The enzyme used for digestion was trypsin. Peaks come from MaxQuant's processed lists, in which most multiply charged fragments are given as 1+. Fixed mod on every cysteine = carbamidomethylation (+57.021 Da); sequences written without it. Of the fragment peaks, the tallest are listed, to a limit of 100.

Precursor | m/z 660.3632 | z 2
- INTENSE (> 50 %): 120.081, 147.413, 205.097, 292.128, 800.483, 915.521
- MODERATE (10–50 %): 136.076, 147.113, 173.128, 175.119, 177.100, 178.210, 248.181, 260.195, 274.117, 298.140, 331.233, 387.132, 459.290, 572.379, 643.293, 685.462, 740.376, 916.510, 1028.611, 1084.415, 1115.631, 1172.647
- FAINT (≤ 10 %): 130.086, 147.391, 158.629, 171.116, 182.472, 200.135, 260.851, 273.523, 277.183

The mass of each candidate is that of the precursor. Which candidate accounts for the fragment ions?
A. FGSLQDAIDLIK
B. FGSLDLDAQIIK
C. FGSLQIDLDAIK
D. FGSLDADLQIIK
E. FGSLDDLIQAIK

FGSLDDLIQAIK, candidate E.

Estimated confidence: 0.99
Assigned peaks: 120.081 (immonium F), 130.086 (y1-NH3+), 147.113 (y1+), 177.100 (a2+), 205.097 (b2+), 260.195 (y2+), 274.117 (b3-H2O+), 292.128 (b3+), 331.233 (y3+), 459.290 (y4+), 572.379 (y5+), 685.462 (y6+), 800.483 (y7+), 915.521 (y8+), 1028.611 (y9+), 1115.631 (y10+), 1172.647 (y11+)